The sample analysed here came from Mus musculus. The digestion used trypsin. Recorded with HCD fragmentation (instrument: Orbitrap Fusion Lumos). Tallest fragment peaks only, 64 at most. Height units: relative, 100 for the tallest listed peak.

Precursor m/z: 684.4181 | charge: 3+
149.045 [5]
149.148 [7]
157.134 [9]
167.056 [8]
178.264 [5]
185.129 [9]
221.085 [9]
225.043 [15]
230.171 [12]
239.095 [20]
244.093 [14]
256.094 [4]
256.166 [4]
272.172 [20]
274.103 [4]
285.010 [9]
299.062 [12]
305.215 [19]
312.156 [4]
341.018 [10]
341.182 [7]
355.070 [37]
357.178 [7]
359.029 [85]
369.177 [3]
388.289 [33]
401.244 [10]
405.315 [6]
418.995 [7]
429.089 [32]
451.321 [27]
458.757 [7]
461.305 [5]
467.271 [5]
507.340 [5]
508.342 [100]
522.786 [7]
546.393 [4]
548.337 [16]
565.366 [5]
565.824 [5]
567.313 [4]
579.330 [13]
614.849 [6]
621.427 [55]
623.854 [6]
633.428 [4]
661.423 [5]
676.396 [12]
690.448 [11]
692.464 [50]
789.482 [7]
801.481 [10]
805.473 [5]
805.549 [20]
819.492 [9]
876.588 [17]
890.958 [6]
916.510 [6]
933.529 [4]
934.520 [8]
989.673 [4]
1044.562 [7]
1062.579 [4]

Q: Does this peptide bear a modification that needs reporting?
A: Yes, modified as follows: a TMTpro tag on K5 and a TMTpro tag on K14.

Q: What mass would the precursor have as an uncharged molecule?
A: M = (m/z − 1.00728) × 3 = 2050.232 Da.

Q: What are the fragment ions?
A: 157.13 is internal LA-CO, 185.13 is internal LA, 244.09 is internal DQ, 256.09 is b3-H2O, 256.17 is internal ALA, 274.10 is b3, 305.22 is cleaved tag, 357.18 is internal DQL, 369.18 is b4-H2O, 401.24 is b5-H2O++, 451.32 is y1, 458.76 is b6-H2O++, 508.34 is y2, 522.79 is b7-H2O++, 546.39 is internal LK(+304.21), 548.34 is internal K(+304.21)D, 579.33 is b8-H2O++, 614.85 is b9-H2O++, 621.43 is y3, 623.85 is b9++, 633.43 is internal SLK(+304.21), 661.42 is internal LK(+304.21)D, 676.40 is internal K(+304.21)DQ, 690.45 is internal GSLK(+304.21), 692.46 is y4, 789.48 is internal LK(+304.21)DQ, 801.48 is b5-H2O, 805.55 is y5, 819.49 is b5, 876.59 is y6, 916.51 is b6-H2O, 934.52 is b6, 989.67 is y7, 1044.56 is b7-H2O, 1062.58 is b7

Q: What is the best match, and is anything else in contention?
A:
1. EGSLK(+304.21)DQLALAIGK(+304.21) (prob. 0.99)

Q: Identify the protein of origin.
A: Elongation factor Ts, mitochondrial (Tsfm, Q9CZR8), residues 178 to 191.

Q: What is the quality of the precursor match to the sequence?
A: A theoretical m/z of 684.4167 puts the error at +2.0 ppm.